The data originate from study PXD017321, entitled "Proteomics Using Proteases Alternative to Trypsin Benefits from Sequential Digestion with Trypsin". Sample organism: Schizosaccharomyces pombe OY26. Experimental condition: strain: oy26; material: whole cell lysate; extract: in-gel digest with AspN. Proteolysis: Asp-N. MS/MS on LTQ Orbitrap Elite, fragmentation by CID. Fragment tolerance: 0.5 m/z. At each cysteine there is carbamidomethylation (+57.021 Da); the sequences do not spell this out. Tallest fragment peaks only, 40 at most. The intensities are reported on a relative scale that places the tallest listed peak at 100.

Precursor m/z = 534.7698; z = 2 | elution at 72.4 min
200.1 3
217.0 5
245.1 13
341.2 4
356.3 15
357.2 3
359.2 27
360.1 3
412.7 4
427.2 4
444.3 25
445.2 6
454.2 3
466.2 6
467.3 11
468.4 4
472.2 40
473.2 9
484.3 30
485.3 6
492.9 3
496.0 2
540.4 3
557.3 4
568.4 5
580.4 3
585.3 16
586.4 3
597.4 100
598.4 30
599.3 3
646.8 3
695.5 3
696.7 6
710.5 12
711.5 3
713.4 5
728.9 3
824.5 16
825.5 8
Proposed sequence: DENIIQSIH, very strong
Elemental formula: C45H73N13O17 | Calculated monoisotopic mass: 1067.5247 Da | Explained intensity: 90% | Cleavages seen: 5 of 8 | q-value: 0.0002 | Protein's organism: Schizosaccharomyces pombe | Measured neutral mass: 1067.525 Da | Residues the ladder does not order: D1-E2, S7-H9
Identified fragments:
m/z 597.4: y5
m/z 472.2: b4
m/z 598.4: y5 isotope
m/z 484.3: y4
m/z 359.2: b3
m/z 444.3: a4
m/z 585.3: b5
m/z 824.5: y7
m/z 356.3: y3
m/z 245.1: b2
m/z 710.5: y6
m/z 467.3: y4-NH3
m/z 473.2: b4 isotope
m/z 825.5: y7 isotope
m/z 485.3: y4 isotope
m/z 466.2: y4-H2O
m/z 713.4: b6
m/z 217.0: a2
m/z 557.3: a5
m/z 341.2: b3-H2O
m/z 468.4: y4-NH3 isotope
m/z 711.5: y6 isotope
m/z 357.2: y3 isotope
m/z 360.1: b3 isotope
m/z 586.4: b5 isotope
m/z 454.2: b4-H2O
m/z 695.5: b6-H2O
m/z 580.4: y5-NH3